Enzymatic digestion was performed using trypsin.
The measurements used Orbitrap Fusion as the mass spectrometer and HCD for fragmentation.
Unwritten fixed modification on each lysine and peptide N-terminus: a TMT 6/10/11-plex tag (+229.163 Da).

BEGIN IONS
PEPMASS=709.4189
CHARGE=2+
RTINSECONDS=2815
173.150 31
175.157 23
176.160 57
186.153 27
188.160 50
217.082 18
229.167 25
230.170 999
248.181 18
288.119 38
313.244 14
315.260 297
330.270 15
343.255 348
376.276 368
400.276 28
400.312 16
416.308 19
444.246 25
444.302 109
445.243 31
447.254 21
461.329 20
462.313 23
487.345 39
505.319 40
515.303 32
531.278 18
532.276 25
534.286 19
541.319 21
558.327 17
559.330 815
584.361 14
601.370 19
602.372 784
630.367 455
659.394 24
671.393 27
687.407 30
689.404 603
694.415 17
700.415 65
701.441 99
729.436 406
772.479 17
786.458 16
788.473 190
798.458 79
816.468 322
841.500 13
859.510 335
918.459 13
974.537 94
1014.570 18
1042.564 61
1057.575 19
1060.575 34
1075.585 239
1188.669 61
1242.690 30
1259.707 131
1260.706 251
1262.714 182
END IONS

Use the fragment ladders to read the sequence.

Neutral mass 1416.823 Da (precursor m/z 709.4189, 2+).

y ions, from the C-terminus, starting at water plus a proton (19.018):
y1 376.276: +357.258 = K(+229.16)
y2 505.319: +129.043 = E
y3 602.372: +97.053 = P
y4 689.404: +87.032 = S
y5 788.473: +99.069 = V
y6 859.510: +71.037 = A
y7 974.537: +115.027 = D
y8 1075.585: +101.048 = T
Difference between MH+ and the last y ion: 342.25 = L/I with the terminal +229.16

We read the b series from the N-terminus, starting from a proton (1.007):
b1 343.255: +342.248 = L/I with the terminal +229.16
b2 444.302: +101.047 = T
b3 559.330: +115.028 = D
b4 630.367: +71.037 = A
b5 729.436: +99.069 = V
b6 816.468: +87.032 = S
b8 1042.564: +226.096 = possibly E + P
Gap from the last b ion to MH+ - H2O: 357.26 = K(+229.16)

The assignment is ITDAVSPEK, and calculation gives its mass as 1416.823 Da. The steps do not tell L from I, so the letters chosen there are not shown by the ladders.

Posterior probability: 99%
Explained peaks: 376.276: y1 | 505.319: y2 | 602.372: y3 | 689.404: y4 | 788.473: y5 | 859.510: y6 | 974.537: y7 | 1075.585: y8 | 343.255: b1 | 444.302: b2 | 559.330: b3 | 630.367: b4 | 729.436: b5 | 816.468: b6 | 1042.564: b8 | 584.361: y3-H2O | 671.393: y4-H2O | 841.500: y6-H2O | 1057.575: y8-H2O | 541.319: b3-H2O | 798.458: b6-H2O | 315.260: a1 | 416.308: a2 | 701.441: a5 | 1014.570: a8 | 700.415: precursor-H2O^2 | 217.082: int(TD) | 288.119: int(TDA) | 230.170: intact tag